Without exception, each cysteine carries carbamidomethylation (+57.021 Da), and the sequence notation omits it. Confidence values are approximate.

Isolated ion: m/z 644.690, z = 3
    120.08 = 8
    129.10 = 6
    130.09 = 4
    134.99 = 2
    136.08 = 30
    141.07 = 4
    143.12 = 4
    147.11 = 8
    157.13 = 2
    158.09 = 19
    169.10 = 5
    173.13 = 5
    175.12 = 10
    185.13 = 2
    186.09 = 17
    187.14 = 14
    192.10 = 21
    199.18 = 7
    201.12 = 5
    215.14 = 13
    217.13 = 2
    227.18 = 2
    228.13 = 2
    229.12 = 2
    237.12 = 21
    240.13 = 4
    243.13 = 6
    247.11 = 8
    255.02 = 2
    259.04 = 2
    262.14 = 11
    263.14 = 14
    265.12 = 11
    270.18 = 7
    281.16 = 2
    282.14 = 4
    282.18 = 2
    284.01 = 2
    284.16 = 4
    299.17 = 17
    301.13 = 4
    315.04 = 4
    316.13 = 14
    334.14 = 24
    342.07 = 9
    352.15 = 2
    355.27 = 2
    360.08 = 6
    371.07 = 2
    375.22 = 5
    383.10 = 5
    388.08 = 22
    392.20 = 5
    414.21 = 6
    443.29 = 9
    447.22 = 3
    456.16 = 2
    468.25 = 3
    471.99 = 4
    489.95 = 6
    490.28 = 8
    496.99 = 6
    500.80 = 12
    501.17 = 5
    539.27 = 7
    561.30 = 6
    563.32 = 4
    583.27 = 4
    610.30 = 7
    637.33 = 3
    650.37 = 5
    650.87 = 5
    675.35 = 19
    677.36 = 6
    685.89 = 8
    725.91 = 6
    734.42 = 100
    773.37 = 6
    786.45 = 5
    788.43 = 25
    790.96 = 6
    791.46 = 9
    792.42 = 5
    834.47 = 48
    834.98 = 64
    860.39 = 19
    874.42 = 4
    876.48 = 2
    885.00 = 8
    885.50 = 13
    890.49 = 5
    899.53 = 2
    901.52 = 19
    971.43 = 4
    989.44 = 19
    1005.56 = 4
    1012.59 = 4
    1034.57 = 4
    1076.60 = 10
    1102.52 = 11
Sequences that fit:
  YTSLPALADDILQLSRR 99%
Modifications: none
Chemical formula: C85H142N24O27
Source protein: Mitoguardin 2 (MIGA2, Q7L4E1)
Residues: 543-559
Order not shown by the fragments: L7-D9, I11-R16
Peak assignments:
y13^2: 734.42
y15^2 isotope: 834.98
y15^2: 834.47
imm Y: 136.08
b3-18: 334.14
a2: 237.12
y1-17: 158.09
y16^2 isotope: 885.50
y8^2: 500.80
b2: 265.12
y1: 175.12
y7^2: 443.29
y14^2 isotope: 791.46
y16^2: 885.00
b2-18: 247.11
y12^2: 685.89
y13-17^2: 725.91
y14^2: 790.96
y11^2 isotope: 650.87
y11^2: 650.37
PALADD internal: 583.27
PALAD internal: 468.25
b4-18: 447.22
LPA internal: 282.18
y16-17^2: 876.48
b3: 352.15

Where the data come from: Source organism: Homo sapiens. The enzyme used for digestion was trypsin. Ions fragmented via HCD.